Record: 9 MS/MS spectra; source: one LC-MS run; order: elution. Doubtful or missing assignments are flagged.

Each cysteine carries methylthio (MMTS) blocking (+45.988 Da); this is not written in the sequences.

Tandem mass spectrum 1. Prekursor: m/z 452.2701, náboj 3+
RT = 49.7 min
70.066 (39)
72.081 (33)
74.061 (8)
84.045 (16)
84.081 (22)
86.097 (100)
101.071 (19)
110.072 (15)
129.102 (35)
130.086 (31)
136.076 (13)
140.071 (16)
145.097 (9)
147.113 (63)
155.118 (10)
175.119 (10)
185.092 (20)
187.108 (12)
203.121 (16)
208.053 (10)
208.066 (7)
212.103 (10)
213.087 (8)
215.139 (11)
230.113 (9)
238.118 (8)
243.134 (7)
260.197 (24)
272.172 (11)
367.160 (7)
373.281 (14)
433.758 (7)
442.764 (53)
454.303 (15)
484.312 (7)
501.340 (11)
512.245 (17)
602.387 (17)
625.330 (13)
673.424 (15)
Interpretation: KIM[+15.9949]HRAQTLLK
Estimated confidence: 0.65
Interpreted peaks: {"86.097": "L/I immonium", "147.113": "y1", "129.102": "y1-H2O", "130.086": "y1-NH3", "260.197": "y2", "84.081": "K-NH3 immonium", "101.071": "Q immonium", "602.387": "y5", "84.045": "Q-NH3 immonium", "673.424": "y6", "110.072": "H immonium", "373.281": "y3", "74.061": "y1²⁺"}

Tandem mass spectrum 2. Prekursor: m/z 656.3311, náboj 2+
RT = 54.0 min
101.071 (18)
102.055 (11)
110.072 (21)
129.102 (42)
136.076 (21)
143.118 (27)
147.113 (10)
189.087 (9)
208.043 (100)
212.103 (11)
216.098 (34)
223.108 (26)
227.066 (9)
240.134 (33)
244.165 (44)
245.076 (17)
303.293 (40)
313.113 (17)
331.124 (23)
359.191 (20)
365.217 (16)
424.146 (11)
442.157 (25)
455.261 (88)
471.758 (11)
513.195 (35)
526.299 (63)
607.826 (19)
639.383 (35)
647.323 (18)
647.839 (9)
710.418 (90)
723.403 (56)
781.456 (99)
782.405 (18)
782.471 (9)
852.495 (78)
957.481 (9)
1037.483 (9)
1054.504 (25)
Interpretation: unassigned

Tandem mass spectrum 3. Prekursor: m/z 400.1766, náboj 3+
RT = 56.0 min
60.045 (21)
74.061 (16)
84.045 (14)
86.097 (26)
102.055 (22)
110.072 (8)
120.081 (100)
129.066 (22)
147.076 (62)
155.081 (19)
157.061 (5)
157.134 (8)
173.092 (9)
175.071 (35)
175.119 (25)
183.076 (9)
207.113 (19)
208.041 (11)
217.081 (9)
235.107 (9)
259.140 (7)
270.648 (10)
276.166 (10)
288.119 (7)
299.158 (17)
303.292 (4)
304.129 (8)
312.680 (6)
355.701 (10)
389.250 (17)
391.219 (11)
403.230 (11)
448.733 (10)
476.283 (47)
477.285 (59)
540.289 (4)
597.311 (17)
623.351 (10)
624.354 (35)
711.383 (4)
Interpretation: not identified

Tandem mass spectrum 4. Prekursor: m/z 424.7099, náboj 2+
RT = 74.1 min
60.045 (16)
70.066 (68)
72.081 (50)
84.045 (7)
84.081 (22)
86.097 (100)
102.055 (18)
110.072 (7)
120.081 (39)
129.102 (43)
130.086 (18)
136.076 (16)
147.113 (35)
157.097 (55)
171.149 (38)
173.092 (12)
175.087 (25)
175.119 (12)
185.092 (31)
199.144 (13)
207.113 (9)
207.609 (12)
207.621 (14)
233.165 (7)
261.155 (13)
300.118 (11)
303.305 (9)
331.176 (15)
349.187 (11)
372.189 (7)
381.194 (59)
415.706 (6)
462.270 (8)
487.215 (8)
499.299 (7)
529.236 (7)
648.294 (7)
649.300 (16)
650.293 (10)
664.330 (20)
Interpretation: SPDSSLSR
Estimated confidence: 0.70
Interpreted peaks: {"86.097": "L/I immonium", "70.066": "P immonium", "381.194": "y7²⁺", "157.097": "a2", "185.092": "b2", "664.330": "y6", "60.045": "a1", "175.119": "y1", "300.118": "b3", "462.270": "y4", "372.189": "y7-H2O²⁺", "415.706": "precursor-H2O²⁺"}

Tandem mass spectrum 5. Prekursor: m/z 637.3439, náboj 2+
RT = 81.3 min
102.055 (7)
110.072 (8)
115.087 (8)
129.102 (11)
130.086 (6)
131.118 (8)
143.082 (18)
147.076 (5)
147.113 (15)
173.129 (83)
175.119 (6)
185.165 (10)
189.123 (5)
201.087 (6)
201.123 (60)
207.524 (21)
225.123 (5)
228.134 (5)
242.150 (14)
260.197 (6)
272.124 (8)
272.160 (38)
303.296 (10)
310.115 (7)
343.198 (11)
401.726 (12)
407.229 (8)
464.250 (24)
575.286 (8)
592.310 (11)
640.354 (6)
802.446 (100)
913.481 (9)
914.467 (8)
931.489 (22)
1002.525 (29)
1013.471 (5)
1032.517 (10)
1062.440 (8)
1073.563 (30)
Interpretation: no peptide assigned

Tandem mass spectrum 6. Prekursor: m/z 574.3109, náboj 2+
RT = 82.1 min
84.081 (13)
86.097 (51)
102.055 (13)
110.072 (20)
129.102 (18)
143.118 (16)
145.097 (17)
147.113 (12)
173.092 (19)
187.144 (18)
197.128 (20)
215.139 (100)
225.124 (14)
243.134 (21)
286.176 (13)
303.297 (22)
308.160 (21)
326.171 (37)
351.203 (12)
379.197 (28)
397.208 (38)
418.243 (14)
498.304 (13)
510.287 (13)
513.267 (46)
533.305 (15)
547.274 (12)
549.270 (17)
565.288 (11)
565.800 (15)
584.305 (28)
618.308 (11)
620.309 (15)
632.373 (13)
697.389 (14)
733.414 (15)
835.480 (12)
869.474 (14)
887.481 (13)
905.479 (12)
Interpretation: no reliable match

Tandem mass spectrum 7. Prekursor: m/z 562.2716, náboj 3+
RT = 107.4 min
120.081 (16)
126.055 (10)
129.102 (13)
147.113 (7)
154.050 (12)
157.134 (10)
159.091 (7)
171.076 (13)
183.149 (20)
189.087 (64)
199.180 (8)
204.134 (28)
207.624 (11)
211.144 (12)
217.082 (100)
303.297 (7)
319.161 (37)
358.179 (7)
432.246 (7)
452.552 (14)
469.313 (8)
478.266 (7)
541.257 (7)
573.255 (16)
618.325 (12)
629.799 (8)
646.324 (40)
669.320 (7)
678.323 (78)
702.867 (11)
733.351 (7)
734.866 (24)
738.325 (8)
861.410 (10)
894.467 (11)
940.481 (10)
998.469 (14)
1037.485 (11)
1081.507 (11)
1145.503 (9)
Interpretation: none found

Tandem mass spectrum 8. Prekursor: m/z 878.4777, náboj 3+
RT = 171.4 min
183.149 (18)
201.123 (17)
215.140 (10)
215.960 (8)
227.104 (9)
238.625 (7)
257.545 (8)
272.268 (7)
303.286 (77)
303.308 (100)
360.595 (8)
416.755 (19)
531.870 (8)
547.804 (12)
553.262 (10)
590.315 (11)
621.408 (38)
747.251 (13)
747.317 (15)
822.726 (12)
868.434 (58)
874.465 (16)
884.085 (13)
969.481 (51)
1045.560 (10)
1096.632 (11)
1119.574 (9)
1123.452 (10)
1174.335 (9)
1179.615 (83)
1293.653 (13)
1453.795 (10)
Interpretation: unassigned

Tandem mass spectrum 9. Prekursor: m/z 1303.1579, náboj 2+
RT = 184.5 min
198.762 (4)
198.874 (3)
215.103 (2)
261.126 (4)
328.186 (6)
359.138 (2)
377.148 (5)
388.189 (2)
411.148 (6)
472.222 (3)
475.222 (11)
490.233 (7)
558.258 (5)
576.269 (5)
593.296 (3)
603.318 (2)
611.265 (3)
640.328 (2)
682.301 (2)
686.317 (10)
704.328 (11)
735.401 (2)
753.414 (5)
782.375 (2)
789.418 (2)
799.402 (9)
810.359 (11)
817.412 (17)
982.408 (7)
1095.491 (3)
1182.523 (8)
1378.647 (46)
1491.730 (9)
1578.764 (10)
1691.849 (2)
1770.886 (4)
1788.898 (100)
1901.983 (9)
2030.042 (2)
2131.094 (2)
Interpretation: unassigned

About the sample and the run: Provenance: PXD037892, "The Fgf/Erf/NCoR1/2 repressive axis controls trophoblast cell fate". Sample source (organism): Mus musculus. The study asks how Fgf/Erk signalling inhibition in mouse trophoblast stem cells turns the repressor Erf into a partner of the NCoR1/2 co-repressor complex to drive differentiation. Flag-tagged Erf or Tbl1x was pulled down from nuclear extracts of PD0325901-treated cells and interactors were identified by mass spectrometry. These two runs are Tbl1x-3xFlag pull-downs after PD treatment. Conditions of this sample: strain: TSGFP trophoblast stem cell line; material: trophoblast stem cells; genotype: Tbl1x-3xFlag overexpression; treatment: PD0325901; dose: 3 µM; extract: anti-FLAG co-immunoprecipitation of nuclear extract, on-bead digest; method: Q Exactive HF. The proteins had been digested by trypsin. Frag. method: HCD.